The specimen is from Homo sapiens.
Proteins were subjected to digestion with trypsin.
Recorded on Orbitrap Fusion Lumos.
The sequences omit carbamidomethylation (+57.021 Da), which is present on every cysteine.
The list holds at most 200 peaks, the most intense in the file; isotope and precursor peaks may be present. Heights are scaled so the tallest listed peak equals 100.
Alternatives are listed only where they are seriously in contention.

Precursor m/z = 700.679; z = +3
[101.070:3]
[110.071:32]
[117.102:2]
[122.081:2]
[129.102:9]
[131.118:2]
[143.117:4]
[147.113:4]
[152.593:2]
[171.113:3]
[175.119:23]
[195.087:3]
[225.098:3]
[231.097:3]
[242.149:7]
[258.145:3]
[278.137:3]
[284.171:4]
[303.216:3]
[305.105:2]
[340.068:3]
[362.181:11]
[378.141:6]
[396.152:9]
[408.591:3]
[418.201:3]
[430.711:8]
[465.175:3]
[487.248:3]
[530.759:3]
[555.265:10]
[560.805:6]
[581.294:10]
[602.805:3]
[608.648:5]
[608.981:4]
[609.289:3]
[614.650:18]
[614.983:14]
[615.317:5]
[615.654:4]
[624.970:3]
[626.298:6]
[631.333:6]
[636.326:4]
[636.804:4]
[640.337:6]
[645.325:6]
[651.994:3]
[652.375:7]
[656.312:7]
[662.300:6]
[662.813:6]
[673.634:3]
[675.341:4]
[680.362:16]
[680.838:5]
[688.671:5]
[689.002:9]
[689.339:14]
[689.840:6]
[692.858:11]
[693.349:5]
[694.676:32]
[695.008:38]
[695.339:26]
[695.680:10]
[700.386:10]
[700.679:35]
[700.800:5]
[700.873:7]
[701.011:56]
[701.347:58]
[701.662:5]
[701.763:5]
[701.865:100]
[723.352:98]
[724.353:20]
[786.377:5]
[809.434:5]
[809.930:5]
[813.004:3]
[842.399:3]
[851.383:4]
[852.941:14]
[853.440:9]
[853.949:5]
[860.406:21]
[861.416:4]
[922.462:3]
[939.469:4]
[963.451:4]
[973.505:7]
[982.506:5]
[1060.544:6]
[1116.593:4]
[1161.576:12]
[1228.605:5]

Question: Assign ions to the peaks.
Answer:
- y1 +R, 175.119
- y3 +QD, 418.201
- y4 +H, 555.265
- y4 2+, 278.137
- y5 +A, 626.298
- y6 +P, 723.352
- y6 2+, 362.181
- y7 +H, 860.406
- y7 2+, 430.711
- y8 +L, 973.505
- y8 2+, 487.248
- y9 +S, 1060.544
- y9 2+, 530.759
- y10 +T, 1161.576
- y10 2+, 581.294
- y11 2+ +Q, 645.325
- y14 2+ +SKL, 809.434
- y15 2+ +S, 852.941
- y16 3+ +H, 614.650
- b3 +EEH, 396.152
- b8, 939.469
- b12 2+, 689.339
- b17 2+, 963.451
- y7-H2O, 842.399
- y11-H2O 2+, 636.326
- y11-NH3 2+, 636.804
- y12-H2O 2+, 692.858
- y12-NH3 2+, 693.349
- b3-H2O, 378.141
- b4-H2O, 465.175
- b12-NH3 2+, 680.838
- a2, 231.097
- p-H2O 3+, 694.676
- p 3+, 700.679
- int. HS, 225.098
- int. LQ, 242.149
- imm. Q, 101.070
- imm. H, 110.071
- y16 3+ isotope, 614.983
- y16 3+ 2nd isotope, 615.317
- y16 3+ 3rd isotope, 615.654
- b12 2+ isotope, 689.840
- p-H2O 3+ isotope, 695.008
- p-H2O 3+ 2nd isotope, 695.339
- p-H2O 3+ 3rd isotope, 695.680
- p 3+ isotope, 701.011
- p 3+ 2nd isotope, 701.347
- y6 isotope, 724.353
- y14 2+ isotope, 809.930
- y15 2+ isotope, 853.440
- y15 2+ 2nd isotope, 853.949
- y7 isotope, 861.416

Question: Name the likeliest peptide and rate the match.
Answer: EEHSSKLQTSLHPAHQDR
ID confidence: 0.99